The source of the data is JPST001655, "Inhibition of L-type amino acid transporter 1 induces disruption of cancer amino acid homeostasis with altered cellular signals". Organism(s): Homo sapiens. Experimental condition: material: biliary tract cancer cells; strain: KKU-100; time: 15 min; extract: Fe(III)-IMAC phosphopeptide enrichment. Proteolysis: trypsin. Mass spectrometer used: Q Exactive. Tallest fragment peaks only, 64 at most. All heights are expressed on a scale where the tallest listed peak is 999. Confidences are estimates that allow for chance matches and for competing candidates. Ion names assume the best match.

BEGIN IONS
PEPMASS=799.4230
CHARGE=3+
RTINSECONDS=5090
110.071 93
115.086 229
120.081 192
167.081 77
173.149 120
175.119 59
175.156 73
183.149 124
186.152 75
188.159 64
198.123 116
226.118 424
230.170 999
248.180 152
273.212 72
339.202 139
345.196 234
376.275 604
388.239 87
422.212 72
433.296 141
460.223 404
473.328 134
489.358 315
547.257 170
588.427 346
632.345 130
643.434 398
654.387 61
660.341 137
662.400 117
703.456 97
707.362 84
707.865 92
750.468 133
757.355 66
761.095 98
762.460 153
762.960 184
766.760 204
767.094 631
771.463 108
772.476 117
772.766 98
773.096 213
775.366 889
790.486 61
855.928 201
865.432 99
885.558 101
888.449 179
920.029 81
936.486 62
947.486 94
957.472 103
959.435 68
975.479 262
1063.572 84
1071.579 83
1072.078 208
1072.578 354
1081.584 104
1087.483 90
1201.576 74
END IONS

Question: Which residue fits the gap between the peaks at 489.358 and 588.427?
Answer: That is a gap of 99.069, so it matches valine (V) (residue mass 99.068).

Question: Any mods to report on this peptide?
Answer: Yes: a TMT 6/10/11-plex tag on the N-terminus, phosphorylation on S13 and a TMT 6/10/11-plex tag on K17.

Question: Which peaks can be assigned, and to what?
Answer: 376.275 = y(1); 489.358 = y(2); 588.427 = y(3); 703.456 = y(4); 345.196 = b(1); 460.223 = b(2); 547.257 = b(3); 660.341 = b(4); 775.366 = b(5); 888.449 = b(6); 975.479 = b(7); 707.362 = b(11) 2+; 772.476 = y(5)-H3PO4; 885.558 = y(6)-H3PO4; 662.400 = y(10)-H3PO4 2+; 762.460 = y(12)-H3PO4 2+; 920.029 = y(15)-H3PO4 2+; 757.355 = b(5)-H2O; 957.472 = b(7)-H2O; 855.928 = b(14)-H3PO4 2+; 632.345 = a(4); 947.486 = a(7); 766.760 = parent-H3PO4 3+; 198.123 = internal-PQ-CO; 226.118 = internal-PQ; 230.170 = tag ion; 707.865 = b(11) 2+ isotope; 762.960 = y(12)-H3PO4 2+ isotope

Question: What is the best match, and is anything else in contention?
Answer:
1. (+229.16)-DDSLDLSPQGRLS(+79.97)DVLK(+229.16), probability 99%